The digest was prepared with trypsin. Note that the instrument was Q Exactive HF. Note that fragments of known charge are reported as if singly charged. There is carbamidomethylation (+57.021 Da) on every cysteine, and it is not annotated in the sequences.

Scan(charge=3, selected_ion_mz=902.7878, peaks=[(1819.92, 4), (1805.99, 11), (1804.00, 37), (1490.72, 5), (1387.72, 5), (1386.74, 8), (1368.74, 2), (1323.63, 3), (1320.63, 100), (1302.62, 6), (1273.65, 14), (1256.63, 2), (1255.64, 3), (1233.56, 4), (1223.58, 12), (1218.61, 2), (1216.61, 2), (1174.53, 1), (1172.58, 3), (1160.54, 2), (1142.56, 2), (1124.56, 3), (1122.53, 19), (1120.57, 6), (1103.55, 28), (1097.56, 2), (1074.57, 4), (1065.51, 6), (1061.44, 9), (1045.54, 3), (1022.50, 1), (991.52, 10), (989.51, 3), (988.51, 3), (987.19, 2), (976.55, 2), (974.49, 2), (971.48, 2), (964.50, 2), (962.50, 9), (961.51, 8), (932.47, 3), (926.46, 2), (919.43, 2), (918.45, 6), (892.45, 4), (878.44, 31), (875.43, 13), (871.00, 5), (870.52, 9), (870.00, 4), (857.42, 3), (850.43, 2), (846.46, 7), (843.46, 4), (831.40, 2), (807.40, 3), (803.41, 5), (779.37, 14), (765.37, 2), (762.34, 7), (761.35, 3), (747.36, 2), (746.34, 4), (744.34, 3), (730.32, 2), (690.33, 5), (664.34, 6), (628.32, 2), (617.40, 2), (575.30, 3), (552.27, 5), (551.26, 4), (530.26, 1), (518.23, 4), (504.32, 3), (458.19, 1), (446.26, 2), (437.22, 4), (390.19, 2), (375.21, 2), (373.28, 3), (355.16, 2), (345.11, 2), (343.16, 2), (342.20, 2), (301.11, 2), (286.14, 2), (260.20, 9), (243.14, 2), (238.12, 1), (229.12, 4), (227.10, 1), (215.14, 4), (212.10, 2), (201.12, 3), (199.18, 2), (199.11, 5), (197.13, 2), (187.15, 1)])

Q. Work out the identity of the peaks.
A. 260.20 y2, 446.26 y4, 575.30 y5, 690.33 y6, 803.41 y7, 918.45 y8, 1065.51 y9, 1122.53 y10, 1223.58 y11, 1320.63 y12, 1490.72 y14, 530.26 b5, 762.34 b7, 875.43 b8, 988.51 b9, 1103.55 b10, 552.27 b10++, 1216.61 b11, 1273.65 b12, 1386.74 b13, 1302.62 y12-H2O, 964.50 y18-NH3++, 744.34 b7-H2O, 857.42 b8-H2O, 971.48 b9-NH3, 1255.64 b12-H2O, 1256.63 b12-NH3, 628.32 b12-H2O++, 1368.74 b13-H2O, 187.15 internal-TI-CO, 197.13 internal-TI-H2O, 199.11 internal-PT, 201.12 internal-LD-CO, 215.14 internal-TI, 229.12 internal-LD, 286.14 internal-DIG, 301.11 internal-NDA, 342.20 internal-ILD, 518.23 internal-PTGFD, 989.51 b9 isotope

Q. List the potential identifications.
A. KNDATMTILDIGLPTGFDIDEADLK (0.99)

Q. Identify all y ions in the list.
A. y2, y4, y5, y6, y7, y8, y9, y10, y11, y12 and y14.

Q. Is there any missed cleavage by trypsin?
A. 1, on the C-terminal side of K1.